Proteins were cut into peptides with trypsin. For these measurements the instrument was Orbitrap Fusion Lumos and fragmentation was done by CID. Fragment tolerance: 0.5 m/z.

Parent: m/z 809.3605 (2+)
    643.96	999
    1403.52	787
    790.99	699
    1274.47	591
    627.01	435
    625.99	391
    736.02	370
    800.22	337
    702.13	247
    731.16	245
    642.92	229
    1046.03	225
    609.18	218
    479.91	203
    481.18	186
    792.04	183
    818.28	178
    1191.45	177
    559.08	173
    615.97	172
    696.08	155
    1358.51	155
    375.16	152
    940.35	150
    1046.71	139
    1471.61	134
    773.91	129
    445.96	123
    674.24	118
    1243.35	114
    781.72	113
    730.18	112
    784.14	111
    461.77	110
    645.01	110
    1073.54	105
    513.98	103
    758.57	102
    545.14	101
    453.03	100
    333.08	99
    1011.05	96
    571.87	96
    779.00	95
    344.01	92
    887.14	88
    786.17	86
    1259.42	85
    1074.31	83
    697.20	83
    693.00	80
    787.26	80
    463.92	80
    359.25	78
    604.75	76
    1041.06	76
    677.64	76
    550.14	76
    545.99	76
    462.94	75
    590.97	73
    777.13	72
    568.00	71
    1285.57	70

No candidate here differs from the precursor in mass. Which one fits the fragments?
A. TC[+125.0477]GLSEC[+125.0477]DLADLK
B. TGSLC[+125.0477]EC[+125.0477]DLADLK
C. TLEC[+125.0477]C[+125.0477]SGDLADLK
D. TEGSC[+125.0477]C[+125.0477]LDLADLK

C, which is TLEC[+125.0477]C[+125.0477]SGDLADLK. b and y ions that find a matching peak: 10 for A, 11 for B, 18 for C and 9 for D.

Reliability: very strong, 99%
Peak identities:
375.16,y3 +DLK
445.96,y4 +A
559.08,y5 +L
674.24,y6 +D
731.16,y7 +G
818.28,y8 +S
1274.47,y10 +C[+125.0477]C[+125.0477]
1403.52,y11 +E
702.13,y11^2
344.01,b3 +TLE
887.14,b6 +C[+125.0477]C[+125.0477]S
1243.35,b10
1358.51,b11 +D
1471.61,b12 +L
1041.06,b8-H2O